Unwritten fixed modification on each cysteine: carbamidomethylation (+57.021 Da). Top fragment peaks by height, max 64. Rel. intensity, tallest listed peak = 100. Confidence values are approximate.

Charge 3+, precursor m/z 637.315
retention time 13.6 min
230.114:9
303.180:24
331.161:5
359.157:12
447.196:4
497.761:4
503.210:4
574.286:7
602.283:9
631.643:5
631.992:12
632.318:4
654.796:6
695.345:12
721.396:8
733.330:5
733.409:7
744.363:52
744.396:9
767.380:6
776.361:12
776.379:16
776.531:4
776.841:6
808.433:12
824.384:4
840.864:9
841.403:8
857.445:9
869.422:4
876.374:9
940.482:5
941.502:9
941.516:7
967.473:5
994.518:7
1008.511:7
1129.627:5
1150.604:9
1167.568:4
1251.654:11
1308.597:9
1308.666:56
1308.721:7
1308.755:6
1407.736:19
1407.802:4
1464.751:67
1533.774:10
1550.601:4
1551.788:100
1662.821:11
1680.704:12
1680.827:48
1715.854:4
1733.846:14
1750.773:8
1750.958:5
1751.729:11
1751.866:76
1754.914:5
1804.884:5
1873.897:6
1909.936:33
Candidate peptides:
* SAAESGVGTGVHIPGTADQR, 0.99
Formula: C78H128N26O30 | Calculated mass: 1908.9290 Da | Backbone bonds with an ion: 13 of 19 | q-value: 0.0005 | Order taken from the database: S1-A2, G10-V11, G15-D18, Q19-R20
Peak labels: 303.180 is y2, 744.363 is y7, 857.445 is y8, 994.518 is y9, 497.761 is y9++, 1150.604 is y11, 1251.654 is y12, 1308.666 is y13, 1407.736 is y14, 1464.751 is y15, 1551.788 is y16, 1680.827 is y17, 1751.866 is y18, 230.114 is b3, 359.157 is b4, 503.210 is b6, 602.283 is b7, 632.318 is b14++, 1533.774 is y16-H2O, 767.380 is y16-H2O++, 1662.821 is y17-H2O, 1733.846 is y18-H2O, 1804.884 is y19-H2O, 331.161 is a4, 574.286 is a7, 631.643 is precursor-NH3+++, 1909.936 is precursor

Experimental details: Protein cleavage by trypsin. These are CID spectra acquired on autoflex.